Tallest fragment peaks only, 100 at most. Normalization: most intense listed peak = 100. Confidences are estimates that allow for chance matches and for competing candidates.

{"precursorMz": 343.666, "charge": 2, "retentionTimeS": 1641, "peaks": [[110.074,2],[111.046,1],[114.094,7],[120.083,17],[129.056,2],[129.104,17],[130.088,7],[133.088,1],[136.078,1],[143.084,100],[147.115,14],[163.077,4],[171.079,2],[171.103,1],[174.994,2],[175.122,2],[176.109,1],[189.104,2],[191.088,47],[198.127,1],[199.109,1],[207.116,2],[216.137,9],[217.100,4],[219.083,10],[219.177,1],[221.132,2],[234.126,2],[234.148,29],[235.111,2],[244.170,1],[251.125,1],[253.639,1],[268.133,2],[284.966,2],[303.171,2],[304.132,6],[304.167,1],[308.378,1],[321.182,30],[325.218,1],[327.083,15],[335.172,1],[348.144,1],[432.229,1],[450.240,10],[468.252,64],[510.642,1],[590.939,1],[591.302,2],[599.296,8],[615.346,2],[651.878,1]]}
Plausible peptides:
#1 SMFSSK, secure
Mods: none | Elemental formula: C29H47N7O10S | Share of listed intensity explained: 60% | Source protein: Coronin-1A (CORO1A, P31146) | Position in protein: 308-313 | Residues the ladder does not order: none
Fragment assignments: 147.115: y1 | 234.148: y2 | 321.182: y3 | 468.252: y4 | 599.296: y5 | 219.083: b2 | 129.104: y1-H2O | 130.088: y1-NH3 | 216.137: y2-H2O | 303.171: y3-H2O | 450.240: y4-H2O | 348.144: b3-H2O | 191.088: a2 | 207.116: int. FS-CO | 217.100: int. FS-H2O | 235.111: int. FS | 120.083: imm(F)

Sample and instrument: This one is from Homo sapiens. Frag. method: HCD.